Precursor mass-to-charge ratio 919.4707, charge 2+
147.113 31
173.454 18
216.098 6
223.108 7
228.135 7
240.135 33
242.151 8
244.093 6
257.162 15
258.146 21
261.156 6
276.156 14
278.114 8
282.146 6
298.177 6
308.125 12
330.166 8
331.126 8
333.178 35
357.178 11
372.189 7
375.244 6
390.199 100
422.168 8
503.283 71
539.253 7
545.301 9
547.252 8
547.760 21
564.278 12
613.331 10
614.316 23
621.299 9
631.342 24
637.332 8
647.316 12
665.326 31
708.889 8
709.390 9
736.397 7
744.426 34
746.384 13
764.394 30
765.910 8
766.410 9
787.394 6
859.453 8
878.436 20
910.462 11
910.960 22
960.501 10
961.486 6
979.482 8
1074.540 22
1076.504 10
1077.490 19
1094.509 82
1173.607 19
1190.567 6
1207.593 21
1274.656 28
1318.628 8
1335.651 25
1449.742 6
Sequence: SGYNK[+14.0157]TVNTDIQLGGEK
Confidence: fairly high
Competing matches: none
Error: +2.8 ppm
Intensity explained: 88%
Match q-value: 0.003
Protein match: Outer membrane autotransporter barrel domain protein (HMPREF0397_1639, D5REK4)
Protein positions: 1906-1922
Measured neutral mass: 1836.927 Da
Stretches of unproven order: S1-Y3
Peak identities: {"y1": 147.11, "y2": 276.16, "y3": 333.18, "y4": 390.20, "y5": 503.28, "y6": 631.34, "y7": 744.43, "y8": 859.45, "y9": 960.50, "y10": 1074.54, "y11": 1173.61, "y12": 1274.66, "y13²⁺": 708.89, "y14²⁺": 765.91, "b3": 308.13, "b4": 422.17, "b5": 564.28, "b6": 665.33, "b7": 764.39, "b8": 878.44, "b9": 979.48, "b10": 1094.51, "b10²⁺": 547.76, "b11": 1207.59, "b12": 1335.65, "y2-H2O": 258.15, "y4-H2O": 372.19, "y6-H2O": 613.33, "y6-NH3": 614.32, "b5-NH3": 547.25, "b6-H2O": 647.32, "b7-H2O": 746.38, "b10-H2O": 1076.50, "b10-NH3": 1077.49, "b11-NH3": 1190.57, "b12-NH3": 1318.63, "a6": 637.33, "a7": 736.40, "p-H2O²⁺": 910.46, "p-NH3²⁺": 910.96, "int(NT)": 216.10, "int(LGG)": 228.14, "int(IQ)": 242.15, "int(GGE)": 244.09, "int(NK[+14.0157])": 257.16, "int(YN)": 278.11, "int(TDI)": 330.17, "int(NTD)": 331.13, "int(DIQ)": 357.18, "y13²⁺ iso1": 709.39, "y14²⁺ iso1": 766.41}

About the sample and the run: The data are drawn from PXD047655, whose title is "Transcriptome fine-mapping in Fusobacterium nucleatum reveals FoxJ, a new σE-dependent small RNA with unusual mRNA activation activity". The sample comes from Fusobacterium nucleatum subsp. nucleatum ATCC 23726. Sample details: strain: ATCC 23726; material: cells; genome: NZ_CP028109.1. For digestion, trypsin was used. Acquisition: HCD on Orbitrap Fusion.